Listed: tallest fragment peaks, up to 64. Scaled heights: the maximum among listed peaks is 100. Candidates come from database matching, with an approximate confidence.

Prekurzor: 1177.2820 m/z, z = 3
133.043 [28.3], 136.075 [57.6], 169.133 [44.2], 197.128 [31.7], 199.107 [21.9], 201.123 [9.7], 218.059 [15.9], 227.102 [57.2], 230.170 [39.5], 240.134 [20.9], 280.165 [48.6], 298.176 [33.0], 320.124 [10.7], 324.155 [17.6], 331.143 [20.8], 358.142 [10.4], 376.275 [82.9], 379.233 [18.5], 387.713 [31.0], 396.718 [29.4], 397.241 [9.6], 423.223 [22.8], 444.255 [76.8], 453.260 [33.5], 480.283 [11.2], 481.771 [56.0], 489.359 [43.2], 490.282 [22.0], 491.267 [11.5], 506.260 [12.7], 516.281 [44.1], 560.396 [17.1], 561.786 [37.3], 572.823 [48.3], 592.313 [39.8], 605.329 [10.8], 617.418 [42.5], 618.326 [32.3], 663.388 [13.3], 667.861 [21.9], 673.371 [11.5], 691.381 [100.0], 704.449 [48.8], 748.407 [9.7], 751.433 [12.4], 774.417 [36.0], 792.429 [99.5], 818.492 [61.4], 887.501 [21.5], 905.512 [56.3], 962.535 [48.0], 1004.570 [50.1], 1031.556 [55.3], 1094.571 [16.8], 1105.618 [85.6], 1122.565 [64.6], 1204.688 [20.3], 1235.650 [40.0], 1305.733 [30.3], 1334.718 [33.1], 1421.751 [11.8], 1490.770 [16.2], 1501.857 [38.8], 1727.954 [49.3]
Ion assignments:
y1: 376.28
y2: 489.36
y3: 560.40
y4: 617.42
y5: 704.45
y6: 818.49
y7: 1004.57
y8: 1105.62
y9: 1204.69
y10: 1305.73
y12: 1501.86
y12^2: 751.43
y14: 1727.95
b3: 491.27
b4: 592.31
b5: 691.38
b6: 792.43
b7: 905.51
b8: 962.54
b9: 1122.57
b10: 1235.65
b11: 1334.72
b12: 1421.75
b5-18: 673.37
b6-18: 774.42
b7-18: 887.50
b13-18: 1490.77
a5: 663.39
a9: 1094.57
internal PV-28: 169.13
internal PV: 197.13
internal PE-28: 199.11
internal TV: 201.12
internal GC[Carbamidomethyl]: 218.06
internal PE: 227.10
internal PVT-18: 280.17
internal PVT: 298.18
internal PEP: 324.16
internal LGC[Carbamidomethyl]: 331.14
internal MPE: 358.14
internal PVTV: 397.24
internal PEPV: 423.22
imm(C(cam)): 133.04
imm(Y): 136.08
whole tag: 230.17
Rank 1: [TMT6plex]-SSSTVTLGC[Carbamidomethyl]LVSSYMPEPVTVTWNSGALK[TMT6plex]
Match probability: 0.99
Mods: a TMT 6/10/11-plex tag on the N-terminus, carbamidomethylation on C9 and a TMT 6/10/11-plex tag on K29; Molecular formula: C150[13C]8H255N35[15N]2O49S2; Calculated monoisotopic mass: 3528.8250 Da; Intensity explained: 74%; Bond coverage: 22 of 28; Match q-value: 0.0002; Measured neutral mass: 3528.824 Da; Order taken from the database: S1-S3, S13-M15, P16-E17, P18-V19

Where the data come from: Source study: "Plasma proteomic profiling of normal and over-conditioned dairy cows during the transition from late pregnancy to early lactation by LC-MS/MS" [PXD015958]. Sample organism: Bos taurus. The study asks how the plasma proteome of dairy cows changes during the transition from late pregnancy to early lactation, and whether it differs between over-conditioned (high body condition score) and normal cows. Plasma from 5 cows per group at days -49, +7 and +21 relative to calving was measured by TMT 10plex quantitative proteomics, with a pooled internal standard in each plex. The sample: strain: Holstein; material: blood plasma. Protein cleavage by trypsin. Recorded on Q Exactive Plus.